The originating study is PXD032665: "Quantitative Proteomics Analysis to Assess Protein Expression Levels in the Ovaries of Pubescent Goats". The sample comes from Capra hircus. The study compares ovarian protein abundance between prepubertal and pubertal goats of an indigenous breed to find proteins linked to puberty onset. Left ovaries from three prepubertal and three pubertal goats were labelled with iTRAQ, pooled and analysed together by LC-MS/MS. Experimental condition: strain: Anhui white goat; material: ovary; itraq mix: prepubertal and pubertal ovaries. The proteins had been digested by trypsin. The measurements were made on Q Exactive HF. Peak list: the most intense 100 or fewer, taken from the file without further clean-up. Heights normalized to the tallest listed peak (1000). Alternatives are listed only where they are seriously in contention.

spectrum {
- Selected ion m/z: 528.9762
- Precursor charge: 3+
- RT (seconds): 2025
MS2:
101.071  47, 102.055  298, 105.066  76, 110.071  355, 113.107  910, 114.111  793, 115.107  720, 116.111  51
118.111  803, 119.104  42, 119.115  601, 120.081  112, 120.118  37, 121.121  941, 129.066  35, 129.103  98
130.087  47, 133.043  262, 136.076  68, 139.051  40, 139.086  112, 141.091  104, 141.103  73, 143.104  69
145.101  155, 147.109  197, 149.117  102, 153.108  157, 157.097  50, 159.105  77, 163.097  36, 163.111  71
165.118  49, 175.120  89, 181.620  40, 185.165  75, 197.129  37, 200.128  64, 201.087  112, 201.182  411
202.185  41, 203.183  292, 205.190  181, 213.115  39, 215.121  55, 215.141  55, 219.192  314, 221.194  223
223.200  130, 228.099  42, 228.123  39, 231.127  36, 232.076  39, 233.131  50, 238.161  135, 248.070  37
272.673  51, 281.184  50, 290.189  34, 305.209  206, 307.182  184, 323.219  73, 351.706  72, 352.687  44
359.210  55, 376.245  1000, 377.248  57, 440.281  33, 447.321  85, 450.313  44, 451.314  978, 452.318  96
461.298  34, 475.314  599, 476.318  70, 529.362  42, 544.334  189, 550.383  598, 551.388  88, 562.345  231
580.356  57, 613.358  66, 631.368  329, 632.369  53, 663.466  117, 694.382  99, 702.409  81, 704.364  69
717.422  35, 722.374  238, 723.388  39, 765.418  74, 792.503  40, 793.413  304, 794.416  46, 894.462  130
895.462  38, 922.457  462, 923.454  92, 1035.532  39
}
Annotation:
* 451.314 = y1
* 550.383 = y2
* 663.466 = y3
* 792.503 = y4
* 376.245 = b1
* 475.314 = b2
* 562.345 = b3
* 722.374 = b4
* 793.413 = b5
* 922.457 = b6
* 1035.532 = b7
* 544.334 = b3-18
* 704.364 = b4-18
* 447.321 = a2
* 694.382 = a4
* 765.418 = a5
* 894.462 = a6
* 201.087 = internal AE
* 102.055 = imm E
* 133.043 = imm C(cam)
* 305.209 = cleaved tag
* 113.107 = reporter
* 114.111 = reporter
* 115.107 = reporter
* 116.111 = reporter
* 118.111 = reporter
* 119.104 = reporter
* 119.115 = reporter
* 120.118 = reporter
* 121.121 = reporter
* 377.248 = b1 M+1
* 452.318 = y1 M+1
* 476.318 = b2 M+1
* 551.388 = y2 M+1
* 794.416 = b5 M+1
* 895.462 = a6 M+1
* 923.454 = b6 M+1
ID: [iTRAQ8plex]-AVSC[Carbamidomethyl]AEIVK[iTRAQ8plex]
Estimated confidence: confident
PTMs: an iTRAQ 8-plex tag on the N-terminus, carbamidomethylation on C4 and an iTRAQ 8-plex tag on K9
Chemical formula: C55[13C]14H121N17[15N]2O20S
Error: -6.2 ppm
Share of listed intensity explained: 66%
Backbone bonds with an ion: 8 of 8
Taxon: Capra hircus
Precursor neutral mass: 1583.907 Da
Order not fixed by the main ion series: none